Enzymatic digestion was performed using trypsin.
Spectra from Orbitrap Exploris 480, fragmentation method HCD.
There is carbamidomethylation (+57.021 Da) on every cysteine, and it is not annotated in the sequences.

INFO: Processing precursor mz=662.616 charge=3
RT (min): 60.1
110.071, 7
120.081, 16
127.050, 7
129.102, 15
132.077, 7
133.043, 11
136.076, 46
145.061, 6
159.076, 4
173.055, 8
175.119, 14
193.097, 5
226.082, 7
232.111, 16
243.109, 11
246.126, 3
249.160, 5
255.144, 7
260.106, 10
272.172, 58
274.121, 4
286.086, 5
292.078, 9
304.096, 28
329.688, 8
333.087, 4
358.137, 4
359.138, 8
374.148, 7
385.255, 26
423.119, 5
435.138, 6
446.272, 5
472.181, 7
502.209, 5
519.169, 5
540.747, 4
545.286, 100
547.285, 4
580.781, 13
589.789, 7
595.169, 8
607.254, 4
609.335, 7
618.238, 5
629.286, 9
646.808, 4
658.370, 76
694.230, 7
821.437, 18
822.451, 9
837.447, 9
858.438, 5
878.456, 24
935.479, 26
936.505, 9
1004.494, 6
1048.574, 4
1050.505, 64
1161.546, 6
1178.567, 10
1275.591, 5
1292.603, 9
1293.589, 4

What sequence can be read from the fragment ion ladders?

Precursor m/z 662.616 at 3+ works out to 1984.826 Da neutral mass.

In the y series, reading runs from the C-terminus and begins at water plus a proton (19.018):
y1 175.119: +156.101 = R
y2 272.172: +97.053 = P
y3 385.255: +113.083 = L/I
y4 545.286: +160.031 = C(+57.02)
y5 658.370: +113.084 = L/I
y6 821.437: +163.067 = Y
y7 878.456: +57.019 = G
y8 935.479: +57.023 = G
y9 1050.505: +115.026 = perhaps D
y10 1178.567: +128.062 = Q
y11 1292.603: +114.036 = N
MH+ exceeds the last y ion by 693.23, corresponding to a gap, left open

We read the b series from the N-terminus, starting from a proton (1.007):
b2 173.055: +172.048 = a gap consistent with D + G
b3 304.096: +131.041 = M
b4 435.138: +131.042 = M
b5 595.169: +160.031 = C(+57.02)
b6 694.230: +99.061 = V

Combined: (172.048 Da)MMCVNQ(115.026 Da)GGYLCLPR. These steps give only the mass of each gap. Any L could be I.

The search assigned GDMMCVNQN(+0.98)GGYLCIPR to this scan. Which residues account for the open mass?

172.048: GD, 172.048 by calculation
115.026: N(+0.98), 115.027 by calculation
Peptide mass: 1984.826 Da (calculated).

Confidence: near certain
What each peak is:
133.04	imm(C(cam))
136.08	imm(Y)
145.06	a2
173.06	b2
175.12	y1
232.11	internal CV-CO
243.11	internal NQ
246.13	internal LC-CO
255.14	y2-NH3
260.11	internal CV
272.17	y2
274.12	internal LC
286.09	b3-H2O
292.08	internal MC
304.10	b3
329.69	y5^2
358.14	internal NQN(+0.98)
374.15	internal CVN
385.26	y3
423.12	internal MMC
435.14	b4
502.21	internal CVNQ
545.29	y4
589.79	y10^2
595.17	b5
646.81	y11^2
658.37	y5
694.23	b6
821.44	y6
878.46	y7
935.48	y8
1050.51	y9
1161.55	y10-NH3
1178.57	y10
1275.59	y11-NH3
1292.60	y11